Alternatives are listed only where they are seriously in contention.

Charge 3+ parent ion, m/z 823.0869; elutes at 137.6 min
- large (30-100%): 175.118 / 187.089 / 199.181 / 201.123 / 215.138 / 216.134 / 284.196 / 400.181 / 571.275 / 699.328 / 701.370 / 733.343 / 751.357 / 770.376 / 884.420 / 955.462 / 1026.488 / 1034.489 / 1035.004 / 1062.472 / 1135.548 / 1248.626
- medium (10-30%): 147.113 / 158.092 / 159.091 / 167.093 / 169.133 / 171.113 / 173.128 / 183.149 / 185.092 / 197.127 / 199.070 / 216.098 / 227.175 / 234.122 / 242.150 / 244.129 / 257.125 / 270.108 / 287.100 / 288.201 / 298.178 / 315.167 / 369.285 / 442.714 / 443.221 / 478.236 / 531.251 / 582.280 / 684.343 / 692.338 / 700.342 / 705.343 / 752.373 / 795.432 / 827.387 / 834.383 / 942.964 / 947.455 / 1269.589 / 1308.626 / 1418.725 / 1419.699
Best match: [+57.0215]-SVAQQQAGGAADQLASLSLGDNIVP
Assignment confidence: moderate, 70%
Ions assigned: 215.14 [y2], 244.13 [b2], 315.17 [b3], 443.22 [b4], 571.28 [b5], 699.33 [b6], 770.38 [b7], 827.39 [b8], 884.42 [b9], 955.46 [b10], 1026.49 [b11], 1269.59 [b13], 197.13 [y2-18], 752.37 [b7-18], 216.13 [a2], 257.13 [QAG internal], 287.10 [GDN internal], 400.18 [LGDN internal]

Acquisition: Sampled organism(s): Arabidopsis thaliana. The study determines the structure and flexibility of the plant TPLATE endocytic complex by integrative structural approaches including crosslinking mass spectrometry. The proteins were cleaved with trypsin.